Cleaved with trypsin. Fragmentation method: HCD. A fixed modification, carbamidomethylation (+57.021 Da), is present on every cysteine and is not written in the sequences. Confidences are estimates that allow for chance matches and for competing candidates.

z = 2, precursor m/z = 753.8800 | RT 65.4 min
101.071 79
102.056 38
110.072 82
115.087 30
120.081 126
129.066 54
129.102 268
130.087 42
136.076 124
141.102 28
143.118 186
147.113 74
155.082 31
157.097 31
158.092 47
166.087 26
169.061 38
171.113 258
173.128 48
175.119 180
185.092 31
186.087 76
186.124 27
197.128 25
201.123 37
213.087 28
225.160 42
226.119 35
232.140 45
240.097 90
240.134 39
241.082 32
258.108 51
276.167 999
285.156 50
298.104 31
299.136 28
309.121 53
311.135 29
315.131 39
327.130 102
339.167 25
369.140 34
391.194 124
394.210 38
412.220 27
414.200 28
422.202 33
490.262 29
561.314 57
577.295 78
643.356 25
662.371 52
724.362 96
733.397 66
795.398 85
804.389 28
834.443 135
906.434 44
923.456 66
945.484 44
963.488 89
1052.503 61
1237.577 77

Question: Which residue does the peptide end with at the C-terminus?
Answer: It is arginine (R).

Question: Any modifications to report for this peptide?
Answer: Yes, the following: deamidation on N12.

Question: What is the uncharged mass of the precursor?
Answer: The expression (m/z − 1.00728) × 2 evaluates to 1505.745 Da.

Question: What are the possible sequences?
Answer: VAVGQEQAFSVN(deam)TR (99%)

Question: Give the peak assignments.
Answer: [(276.167, "y2"), (129.102, "internal VG-CO"), (171.113, "b2"), (143.118, "a2"), (175.119, "y1"), (120.081, "imm. F"), (391.194, "y3"), (724.362, "y6"), (240.097, "internal QE-H2O"), (795.398, "y7"), (101.071, "imm. Q"), (577.295, "y5"), (1237.577, "y11"), (186.087, "internal GQ"), (923.456, "y8"), (1052.503, "y9"), (258.108, "internal QE"), (285.156, "internal VGQ"), (158.092, "y1-NH3"), (906.434, "y8-NH3"), (315.131, "internal GQE"), (102.056, "imm. E"), (157.097, "internal VG"), (490.262, "y4"), (414.200, "internal VGQE")]

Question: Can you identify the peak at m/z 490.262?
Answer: The m/z 490.262 peak is y4, meaning the last 4 residues (VNTR), charge 1+.